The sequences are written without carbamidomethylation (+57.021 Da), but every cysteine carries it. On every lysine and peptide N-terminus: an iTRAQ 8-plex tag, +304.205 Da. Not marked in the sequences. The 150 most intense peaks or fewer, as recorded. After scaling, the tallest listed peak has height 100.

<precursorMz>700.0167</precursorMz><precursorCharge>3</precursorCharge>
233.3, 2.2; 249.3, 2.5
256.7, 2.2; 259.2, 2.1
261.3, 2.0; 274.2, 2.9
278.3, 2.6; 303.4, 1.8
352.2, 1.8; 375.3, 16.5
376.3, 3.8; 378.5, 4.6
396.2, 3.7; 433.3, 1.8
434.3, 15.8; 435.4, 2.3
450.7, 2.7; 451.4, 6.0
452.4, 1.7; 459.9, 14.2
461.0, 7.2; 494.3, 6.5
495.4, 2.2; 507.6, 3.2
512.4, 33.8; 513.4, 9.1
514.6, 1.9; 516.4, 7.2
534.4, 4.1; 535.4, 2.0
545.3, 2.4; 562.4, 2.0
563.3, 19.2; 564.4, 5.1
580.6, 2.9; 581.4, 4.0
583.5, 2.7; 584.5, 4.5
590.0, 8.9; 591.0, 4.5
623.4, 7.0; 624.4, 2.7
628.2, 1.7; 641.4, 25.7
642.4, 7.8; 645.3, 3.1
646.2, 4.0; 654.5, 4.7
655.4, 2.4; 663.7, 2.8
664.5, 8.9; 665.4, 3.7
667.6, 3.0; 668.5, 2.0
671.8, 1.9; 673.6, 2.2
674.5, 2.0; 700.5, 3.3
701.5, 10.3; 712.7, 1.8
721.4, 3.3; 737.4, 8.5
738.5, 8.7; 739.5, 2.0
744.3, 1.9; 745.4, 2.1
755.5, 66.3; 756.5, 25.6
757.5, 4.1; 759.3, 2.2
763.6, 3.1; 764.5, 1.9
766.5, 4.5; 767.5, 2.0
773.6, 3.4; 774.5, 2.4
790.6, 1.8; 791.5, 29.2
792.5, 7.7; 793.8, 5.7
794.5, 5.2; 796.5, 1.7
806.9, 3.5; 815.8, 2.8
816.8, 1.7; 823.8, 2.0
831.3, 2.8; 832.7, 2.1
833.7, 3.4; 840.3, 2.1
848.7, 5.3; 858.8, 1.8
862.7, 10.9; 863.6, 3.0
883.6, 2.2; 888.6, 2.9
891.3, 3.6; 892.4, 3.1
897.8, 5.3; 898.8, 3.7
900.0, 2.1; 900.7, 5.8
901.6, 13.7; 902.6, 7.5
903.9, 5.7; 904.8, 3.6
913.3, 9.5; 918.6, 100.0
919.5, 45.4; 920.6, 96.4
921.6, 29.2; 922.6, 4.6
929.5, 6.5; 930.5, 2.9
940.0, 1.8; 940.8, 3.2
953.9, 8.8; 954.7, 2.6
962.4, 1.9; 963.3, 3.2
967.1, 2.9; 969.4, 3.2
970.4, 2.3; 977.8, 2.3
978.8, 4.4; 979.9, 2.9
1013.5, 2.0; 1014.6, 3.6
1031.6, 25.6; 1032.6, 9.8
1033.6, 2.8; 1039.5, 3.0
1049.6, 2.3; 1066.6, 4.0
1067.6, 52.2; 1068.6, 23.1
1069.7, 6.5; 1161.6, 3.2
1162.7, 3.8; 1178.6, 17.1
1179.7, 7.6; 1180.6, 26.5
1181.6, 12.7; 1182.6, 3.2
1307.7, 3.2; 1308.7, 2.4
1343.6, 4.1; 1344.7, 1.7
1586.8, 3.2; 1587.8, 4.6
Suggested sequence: EEEVEFLYNEHTVR
Est. probability: 99%
Other candidates: none in contention
Chemical formula: C86[13C]7H140N23[15N]O31
Calculated monoisotopic mass: 2097.0322 Da
Precursor mass error: -1.8 ppm
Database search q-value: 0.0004
Source protein: Isoleucine--tRNA ligase, cytoplasmic (Iars1, F1LS86)
Residues: 673-686
Precursor neutral mass: 2097.028 Da
Order not fixed by the main ion series: E3-V4, V13-R14
Fragment matches:
y2+ 274.2
y3+ 375.3
y4+ 512.4
y5+ 641.4
y6+ 755.5
y7+ 918.6
y7++ 459.9
y8+ 1031.6
y8++ 516.4
y9+ 1178.6
y9++ 590.0
y10+ 1307.7
y10++ 654.5
b1+ 434.3
b2+ 563.3
b4+ 791.5
b5+ 920.6
b6+ 1067.6
b7+ 1180.6
b10+ 1586.8
b11++ 862.7
b12++ 913.3
y4-H2O+ 494.3
y5-H2O+ 623.4
y6-H2O+ 737.4
y6-NH3+ 738.5
y7-NH3+ 901.6
b6-H2O+ 1049.6
a3+ 664.5
b13-H2O++ or b13-NH3++ 953.9
y3+ 13C 376.3
b1+ 13C 435.4
y4+ 13C 513.4
b2+ 13C 564.4
y5+ 13C 642.4
y6-NH3+ 13C 739.5
y6+ 13C 756.5
b4+ 13C 792.5
y7+ 13C 919.5
b5+ 13C 921.6
y8+ 13C 1032.6
b6+ 13C 1068.6
y9+ 13C 1179.7
b7+ 13C 1181.6
y10+ 13C 1308.7

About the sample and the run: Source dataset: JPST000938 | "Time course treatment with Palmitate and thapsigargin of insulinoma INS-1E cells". Organism: Rattus rattus. The sample: material: INS-1E insulinoma cells; strain: INS-1E. The digestion used trypsin. The instrument in this experiment was LTQ Orbitrap Velos; ions were fragmented by CID. Fragment tolerance: 0.5 m/z.